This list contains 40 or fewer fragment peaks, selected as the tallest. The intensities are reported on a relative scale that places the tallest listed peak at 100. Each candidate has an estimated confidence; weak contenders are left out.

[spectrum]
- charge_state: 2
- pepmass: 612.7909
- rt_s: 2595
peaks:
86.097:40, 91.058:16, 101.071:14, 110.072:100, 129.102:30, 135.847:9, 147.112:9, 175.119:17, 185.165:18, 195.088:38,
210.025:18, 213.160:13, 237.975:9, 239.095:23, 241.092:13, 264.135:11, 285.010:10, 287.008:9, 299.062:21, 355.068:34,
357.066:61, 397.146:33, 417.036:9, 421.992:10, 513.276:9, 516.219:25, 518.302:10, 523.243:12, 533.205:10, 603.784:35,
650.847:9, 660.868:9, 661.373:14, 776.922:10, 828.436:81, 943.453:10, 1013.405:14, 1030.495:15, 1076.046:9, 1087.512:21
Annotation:
y1 +R: 175.12
y5: 513.28
y8 +PAF: 828.44
y9 +D: 943.45
y10 +S: 1030.50
y11 +G: 1087.51
b2 +HG: 195.09
b4 +SD: 397.15
precursor-H2O++: 603.78
H immonium: 110.07
Hits:
- HGSDPAFGPSPR (99%)
Modified residues: none
Elemental formula: C53H77N17O17
Theoretical neutral mass: 1223.5683 Da
Matched intensity: 42%
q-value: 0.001
From protein: Protein FAM83H (Fam83h, Q148V8)
Organism: Mus musculus
Observed mass: 1223.567 Da

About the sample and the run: The sample is from Mus musculus. The study seeks factors that silence germline genes in mouse embryonic stem cells, using a genome-wide CRISPR knockout screen with a Dazl-GFP reporter. For proteomics, endogenous USP7 was immunoprecipitated from wild-type and Usp7-knockout embryonic stem cells in three independent experiments. The knockout cells serve as the negative control for identifying USP7 interactors. Lysis in Tris/NaCl/Triton buffer with sonication; anti-USP7 immunoprecipitation on Protein A/G magnetic beads; SDS elution; trypsin digestion; nanoLC-MS/MS on EASY-nLC 1000 coupled to a Q Exactive Plus. Recorded for this sample: material: embryonic stem cells; genotype: Usp7 knockout; treatment: anti-USP7 immunoprecipitation; extract: USP7 immunoprecipitate. The proteins had been digested by trypsin. Measurements were performed with Q Exactive Plus as the instrument.